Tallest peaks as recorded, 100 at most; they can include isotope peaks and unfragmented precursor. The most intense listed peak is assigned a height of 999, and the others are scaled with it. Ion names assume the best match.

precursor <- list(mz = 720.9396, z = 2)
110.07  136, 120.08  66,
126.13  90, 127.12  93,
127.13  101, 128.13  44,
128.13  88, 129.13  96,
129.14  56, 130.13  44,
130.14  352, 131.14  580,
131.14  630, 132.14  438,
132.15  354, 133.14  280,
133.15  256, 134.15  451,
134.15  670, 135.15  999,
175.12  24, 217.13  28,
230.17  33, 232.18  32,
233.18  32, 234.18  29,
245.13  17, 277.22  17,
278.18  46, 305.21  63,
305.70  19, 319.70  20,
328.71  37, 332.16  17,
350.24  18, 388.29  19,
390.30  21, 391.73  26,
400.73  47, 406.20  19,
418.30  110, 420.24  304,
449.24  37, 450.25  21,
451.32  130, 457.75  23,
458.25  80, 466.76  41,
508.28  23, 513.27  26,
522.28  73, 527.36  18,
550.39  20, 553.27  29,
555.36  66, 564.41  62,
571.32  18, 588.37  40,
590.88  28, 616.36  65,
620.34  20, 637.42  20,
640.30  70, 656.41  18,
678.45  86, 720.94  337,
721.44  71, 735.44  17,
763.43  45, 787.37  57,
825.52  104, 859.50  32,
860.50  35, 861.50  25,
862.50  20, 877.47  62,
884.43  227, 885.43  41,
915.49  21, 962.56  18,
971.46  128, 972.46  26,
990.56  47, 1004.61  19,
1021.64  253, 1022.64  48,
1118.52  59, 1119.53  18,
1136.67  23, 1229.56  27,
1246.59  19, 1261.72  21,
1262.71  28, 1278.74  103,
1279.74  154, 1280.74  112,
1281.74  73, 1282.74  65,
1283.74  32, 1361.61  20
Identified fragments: y1+ +K[TMTpro] = 451.32, y2+ +L = 564.41, y3+ +N = 678.45, y4+ +F = 825.52, y6+ +PV = 1021.64, b1+ +[TMTpro]-D = 420.24, b3+ +PV = 616.36, b4+ +F = 763.43, b5+ +N = 877.47, b6+ +L = 990.56, y6-NH3+ = 1004.61, a3+ = 588.37, a4+ = 735.44, a6+ = 962.56, precursor++ = 720.94, internal-PVFNL = 571.32, imm. F = 120.08, tag ion = 305.21, reporter = 126.13, reporter = 127.12, reporter = 127.13, reporter = 128.13, reporter = 128.13, reporter = 129.13, reporter = 129.14, reporter = 130.13, reporter = 130.14, reporter = 131.14, reporter = 131.14, reporter = 132.14, reporter = 132.15, reporter = 133.14, reporter = 133.15, reporter = 134.15, reporter = 134.15, reporter = 135.15, precursor++ 13C = 721.44, y6+ 13C = 1022.64
Call: [TMTpro]-DPVFNLK[TMTpro] [very high]
Modified residues: a TMTpro tag on the N-terminus and a TMTpro tag on K7 | Chemical formula: C55[13C]14H111N11[15N]4O17 | Calculated monoisotopic mass: 1439.8633 Da | Precursor error: +0.9 ppm | Share of listed intensity explained: 73% | Bonds covered: 5 of 6 | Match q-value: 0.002 | Protein: Peroxisomal acyl-coenzyme A oxidase 2 (Acox2, Q9QXD1) | Neutral mass: 1439.865 Da | Order taken from the database: P2-V3

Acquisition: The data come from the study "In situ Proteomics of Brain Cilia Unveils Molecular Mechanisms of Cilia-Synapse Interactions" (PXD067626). The sample comes from Mus musculus. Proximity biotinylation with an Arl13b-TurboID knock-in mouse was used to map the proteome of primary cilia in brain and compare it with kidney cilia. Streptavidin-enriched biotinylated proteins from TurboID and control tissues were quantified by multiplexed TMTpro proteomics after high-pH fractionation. Recorded for this sample: extract: streptavidin-enriched biotinylated proteins; fraction: fraction 6. Protein cleavage by trypsin. Fragmentation by HCD.